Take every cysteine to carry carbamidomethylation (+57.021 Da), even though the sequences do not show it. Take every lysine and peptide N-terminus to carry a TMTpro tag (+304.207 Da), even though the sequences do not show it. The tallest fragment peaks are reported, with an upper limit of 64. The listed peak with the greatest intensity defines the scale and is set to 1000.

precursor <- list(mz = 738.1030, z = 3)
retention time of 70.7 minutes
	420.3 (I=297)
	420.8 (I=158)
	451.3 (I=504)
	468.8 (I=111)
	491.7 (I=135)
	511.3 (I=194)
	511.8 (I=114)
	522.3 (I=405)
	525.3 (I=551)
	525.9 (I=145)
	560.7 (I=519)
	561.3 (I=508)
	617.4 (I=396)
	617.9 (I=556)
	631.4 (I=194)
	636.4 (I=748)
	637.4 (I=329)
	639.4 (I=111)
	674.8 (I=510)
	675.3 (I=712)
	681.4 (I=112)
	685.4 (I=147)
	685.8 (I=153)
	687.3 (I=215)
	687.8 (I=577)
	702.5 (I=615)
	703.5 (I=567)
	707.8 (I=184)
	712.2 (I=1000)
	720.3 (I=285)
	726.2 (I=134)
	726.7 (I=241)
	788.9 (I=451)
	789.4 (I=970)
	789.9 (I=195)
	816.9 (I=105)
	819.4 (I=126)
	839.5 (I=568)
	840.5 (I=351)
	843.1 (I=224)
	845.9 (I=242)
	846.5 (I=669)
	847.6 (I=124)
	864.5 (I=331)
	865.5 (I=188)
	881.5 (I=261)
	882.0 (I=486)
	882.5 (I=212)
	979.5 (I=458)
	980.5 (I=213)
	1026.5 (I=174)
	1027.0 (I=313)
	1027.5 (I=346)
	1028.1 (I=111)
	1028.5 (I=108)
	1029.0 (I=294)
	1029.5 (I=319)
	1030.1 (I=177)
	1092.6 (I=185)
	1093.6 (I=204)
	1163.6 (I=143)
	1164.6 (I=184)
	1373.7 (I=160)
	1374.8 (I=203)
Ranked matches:
- AALAAHPIALDEVNAK [confident]
Elemental formula: C87[13C]14H168N22[15N]4O28; Calculated mass: 2211.2872 Da; Error: -0.0 ppm; Share of listed intensity explained: 50%; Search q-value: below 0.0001; Protein match: VTC domain-containing protein (KY5_4274, A0A291QCE4); Protein positions: 11-26; Protein's organism: Streptomyces formicae; Precursor neutral mass: 2211.287 Da
Explained peaks:
y1+ 451.3
y2+ 522.3
y3+ 636.4
y5+ 864.5
y6+ 979.5
y7+ 1092.6
y8+ 1163.6
y9++ 639.4
y10+ 1373.7
y10++ 687.8
b4+ 631.4
b5+ 702.5
b6+ 839.5
b6++ 420.3
b7++ 468.8
b8++ 525.3
b9++ 560.7
b10++ 617.4
b11++ 675.3
b13++ 789.4
b14++ 845.9
b15++ 882.0
y3+ M+1 637.4
b6+ M+1 840.5
y5+ M+1 865.5
y6+ M+1 980.5

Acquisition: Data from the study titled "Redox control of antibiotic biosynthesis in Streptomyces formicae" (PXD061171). The sample comes from Streptomyces formicae. The sample: material: whole-cell biomass; medium: SFM agar; time: 5 days growth. Protein cleavage by trypsin. Acquired on Orbitrap Eclipse with CID. Fragment masses are of low resolution, good to about 0.5 m/z.